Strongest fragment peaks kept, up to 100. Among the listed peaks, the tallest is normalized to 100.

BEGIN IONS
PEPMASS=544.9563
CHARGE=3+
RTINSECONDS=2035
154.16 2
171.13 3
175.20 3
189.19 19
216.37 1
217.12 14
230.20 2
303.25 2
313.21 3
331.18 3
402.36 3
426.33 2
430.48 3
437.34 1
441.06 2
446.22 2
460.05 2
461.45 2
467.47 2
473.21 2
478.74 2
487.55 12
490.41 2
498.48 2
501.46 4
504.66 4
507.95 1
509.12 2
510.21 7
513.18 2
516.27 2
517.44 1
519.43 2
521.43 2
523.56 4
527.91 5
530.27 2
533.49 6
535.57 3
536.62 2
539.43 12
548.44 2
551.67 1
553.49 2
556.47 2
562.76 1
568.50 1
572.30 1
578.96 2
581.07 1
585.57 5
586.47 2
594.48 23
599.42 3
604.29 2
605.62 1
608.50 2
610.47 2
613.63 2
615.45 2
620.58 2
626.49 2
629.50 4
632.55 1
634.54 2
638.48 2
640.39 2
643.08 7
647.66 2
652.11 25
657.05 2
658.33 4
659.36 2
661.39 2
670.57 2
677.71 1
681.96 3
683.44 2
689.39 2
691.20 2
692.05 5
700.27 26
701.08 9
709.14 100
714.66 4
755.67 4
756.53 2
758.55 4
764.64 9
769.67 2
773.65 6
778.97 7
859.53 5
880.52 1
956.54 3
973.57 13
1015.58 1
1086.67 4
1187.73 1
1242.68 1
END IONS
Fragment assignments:
m/z 175.20: y1
m/z 189.19: a2
m/z 217.12: b2
m/z 313.21: b3-H2O
m/z 331.18: b3
m/z 402.36: y3
m/z 430.48: y7++
m/z 487.55: y8++
m/z 501.46: y4
m/z 594.48: y10++
m/z 629.50: y5
m/z 652.11: y11++
m/z 700.27: y12-H2O++ or y12-NH3++
m/z 709.14: y12++
m/z 758.55: y6
m/z 764.64: y13-H2O++
m/z 773.65: y13++
m/z 859.53: y7
m/z 956.54: y8-NH3
m/z 973.57: y8
m/z 1086.67: y9
First choice: SENDTINTEKVVKR - high, 99%
Elemental formula: C67H117N21O26
Calculated monoisotopic mass: 1631.8479 Da
Precursor mass error: -0.5 ppm
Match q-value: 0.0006
From protein: Sorbin and SH3 domain-containing protein 1 isoform X1 (SORBS1, A0ABM5FZZ8)
Precursor neutral mass: 1631.847 Da

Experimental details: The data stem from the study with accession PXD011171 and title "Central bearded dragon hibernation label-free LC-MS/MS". organism=Pogona vitticeps. The enzyme used for digestion was trypsin. Note that the instrument was Orbitrap Fusion Lumos. Low-resolution MS/MS; allow 0.5 m/z on fragment masses.